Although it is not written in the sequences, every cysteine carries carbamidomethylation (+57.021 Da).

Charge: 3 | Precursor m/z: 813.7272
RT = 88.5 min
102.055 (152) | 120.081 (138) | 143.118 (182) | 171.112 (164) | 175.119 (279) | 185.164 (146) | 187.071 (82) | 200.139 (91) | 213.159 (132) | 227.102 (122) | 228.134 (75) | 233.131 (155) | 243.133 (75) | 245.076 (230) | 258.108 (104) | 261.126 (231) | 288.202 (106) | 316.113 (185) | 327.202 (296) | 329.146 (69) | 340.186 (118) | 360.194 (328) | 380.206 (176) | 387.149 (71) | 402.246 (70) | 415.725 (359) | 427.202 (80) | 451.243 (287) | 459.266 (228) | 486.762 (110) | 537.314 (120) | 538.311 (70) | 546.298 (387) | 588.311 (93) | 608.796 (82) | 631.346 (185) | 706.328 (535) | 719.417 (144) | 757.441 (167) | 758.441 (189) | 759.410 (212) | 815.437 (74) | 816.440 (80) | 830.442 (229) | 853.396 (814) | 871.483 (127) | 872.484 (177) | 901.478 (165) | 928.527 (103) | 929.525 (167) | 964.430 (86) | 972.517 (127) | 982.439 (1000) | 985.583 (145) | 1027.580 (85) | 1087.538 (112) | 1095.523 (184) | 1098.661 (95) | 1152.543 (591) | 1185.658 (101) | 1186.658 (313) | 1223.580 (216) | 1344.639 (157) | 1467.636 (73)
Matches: {"M[Oxidation]LVTGLQAAADEAGIEFCSGNIR": 0.99}
Molecular formula: C102H167N29O36S2
Precursor error: +1.1 ppm
Bond coverage: 19 of 22
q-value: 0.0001
Protein: glutamate-1-semialdehyde 2,1-aminomutase (MARPO_0094s0038, A0A2R6WG96)
Protein positions: 387-409
Organism: Marchantia polymorpha
Fragment ions: {"982.439": "y8", "853.396": "y7", "1152.543": "y10", "706.328": "y6", "546.298": "y5", "360.194": "b3", "175.119": "y1", "261.126": "b2", "245.076": "int(DE)", "830.442": "b8", "459.266": "y4", "1223.580": "y11", "759.410": "b7", "316.113": "int(ADE)", "631.346": "b6", "1095.523": "y9", "143.118": "int(GL-CO)", "901.478": "b9", "171.112": "int(GL)", "1344.639": "b14", "233.131": "a2", "102.055": "immonium E", "120.081": "immonium F", "972.517": "b10", "1087.538": "b11", "288.202": "y2", "258.108": "int(AAD)", "200.139": "int(NI-CO)", "964.430": "y8-H2O", "187.071": "int(AD)", "427.202": "y7²⁺", "228.134": "int(NI)", "243.133": "int(IE)", "387.149": "int(AADE)", "402.246": "y3", "329.146": "int(AAAD)"}
Probably co-isolated: IVNIGTVLQVGDGIAR [z=2] - b2 213.159, b3 327.202, y6 588.311, y8 815.437, y10 1027.580, y12 1185.658

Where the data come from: Biological source: Marchantia polymorpha. Digested with trypsin. MS instrument: Q Exactive Plus | fragmentation: HCD.